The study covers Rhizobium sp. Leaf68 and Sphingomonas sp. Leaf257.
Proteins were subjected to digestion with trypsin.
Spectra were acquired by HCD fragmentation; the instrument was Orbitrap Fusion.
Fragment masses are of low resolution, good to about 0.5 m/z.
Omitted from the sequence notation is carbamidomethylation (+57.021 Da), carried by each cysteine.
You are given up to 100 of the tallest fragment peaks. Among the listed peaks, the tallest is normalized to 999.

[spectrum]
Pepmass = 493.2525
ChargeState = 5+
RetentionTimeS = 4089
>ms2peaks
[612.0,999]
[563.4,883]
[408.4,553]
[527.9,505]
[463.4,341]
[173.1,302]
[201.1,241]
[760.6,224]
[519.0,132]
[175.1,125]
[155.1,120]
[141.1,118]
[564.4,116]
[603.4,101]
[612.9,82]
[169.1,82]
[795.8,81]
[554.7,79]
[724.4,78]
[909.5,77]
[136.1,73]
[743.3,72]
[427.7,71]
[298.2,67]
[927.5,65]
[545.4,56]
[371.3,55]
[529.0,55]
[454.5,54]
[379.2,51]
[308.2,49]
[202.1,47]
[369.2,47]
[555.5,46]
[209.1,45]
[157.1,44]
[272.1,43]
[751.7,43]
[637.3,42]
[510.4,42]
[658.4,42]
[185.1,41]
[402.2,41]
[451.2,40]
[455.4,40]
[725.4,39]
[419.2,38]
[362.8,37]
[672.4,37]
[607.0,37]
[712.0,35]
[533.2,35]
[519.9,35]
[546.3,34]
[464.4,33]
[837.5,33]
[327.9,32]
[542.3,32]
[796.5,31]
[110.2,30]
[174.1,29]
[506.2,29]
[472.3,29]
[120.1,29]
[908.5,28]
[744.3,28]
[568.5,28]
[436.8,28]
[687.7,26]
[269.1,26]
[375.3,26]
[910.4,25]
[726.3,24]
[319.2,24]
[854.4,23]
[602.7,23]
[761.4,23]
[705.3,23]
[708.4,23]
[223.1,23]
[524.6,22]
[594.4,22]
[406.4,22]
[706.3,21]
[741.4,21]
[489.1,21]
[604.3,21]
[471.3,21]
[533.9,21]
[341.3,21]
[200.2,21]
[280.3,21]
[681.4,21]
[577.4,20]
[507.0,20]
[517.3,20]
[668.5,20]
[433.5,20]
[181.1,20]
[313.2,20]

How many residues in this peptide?
The peptide has 23 residues.

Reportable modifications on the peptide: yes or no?
No, none.

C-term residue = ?
Arginine [R].

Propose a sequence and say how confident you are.
AEGGSYGLHAPSLPAEALSWHRR - 0.99

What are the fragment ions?
136.1 immonium Y, 173.1 a2+, 175.1 y1+, 201.1 b2+, 313.2 y2-H2O+, 402.2 b5+, 463.4 y7++, 527.9 y8++, 563.4 y9++, 612.0 y10++ or b13-H2O++, 741.4 y5+, 760.6 y13++ or b16-H2O++, 795.8 y14++ or b17-H2O++

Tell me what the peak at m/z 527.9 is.
m/z: 527.9 | Ion: y8++ | Description: the last 8 residues (EALSWHRR), charge 2+

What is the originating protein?
Acetyl-CoA hydrolase (HKX05_14720, A0A147I9T6, Sphingomonas sanguinis), residues 472 to 494.

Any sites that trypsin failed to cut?
1, on the C-terminal side of R22.

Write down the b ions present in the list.
b2 and b5.